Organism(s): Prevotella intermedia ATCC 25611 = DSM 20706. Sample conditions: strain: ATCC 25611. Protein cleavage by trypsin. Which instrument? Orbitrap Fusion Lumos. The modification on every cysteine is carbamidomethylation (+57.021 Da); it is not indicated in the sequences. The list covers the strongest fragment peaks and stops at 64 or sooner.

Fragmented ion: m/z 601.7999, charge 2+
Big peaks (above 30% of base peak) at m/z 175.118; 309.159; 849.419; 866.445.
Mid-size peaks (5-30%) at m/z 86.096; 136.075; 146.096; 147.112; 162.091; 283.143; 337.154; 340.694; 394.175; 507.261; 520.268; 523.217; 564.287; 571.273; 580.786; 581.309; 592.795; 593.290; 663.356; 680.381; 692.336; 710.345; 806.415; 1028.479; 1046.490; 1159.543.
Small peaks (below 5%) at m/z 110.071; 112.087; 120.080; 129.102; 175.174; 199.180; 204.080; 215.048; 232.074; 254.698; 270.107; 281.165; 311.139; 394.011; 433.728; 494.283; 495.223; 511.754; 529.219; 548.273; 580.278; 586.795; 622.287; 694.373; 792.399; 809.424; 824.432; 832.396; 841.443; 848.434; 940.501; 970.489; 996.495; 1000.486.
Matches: {"(+26.02)-YFGEVSYRR": 0.85, "another sequence or form": 0.15}
Theoretical neutral mass: 1201.5880 Da
Error: -2.3 ppm
Share of listed intensity explained: 72%
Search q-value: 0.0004
Annotated peaks:
y1	175.118
y3	494.283
y4	581.309
y5	680.381
y5(2+)	340.694
y6	809.424
y7	866.445
y7(2+)	433.728
y8(2+)	507.261
b2	337.154
b3	394.175
b4	523.217
b5	622.287
b8	1028.479
y4-NH3	564.287
y5-NH3	663.356
y6-NH3	792.399
y7-H2O	848.434
y7-NH3	849.419
y8-NH3	996.495
a1	162.091
a2	309.159
a4	495.223
a8	1000.486
precursor-H2O(2+)	592.795
precursor-NH3(2+)	593.290
immonium R-NH3	112.087
immonium F	120.080
immonium Y	136.075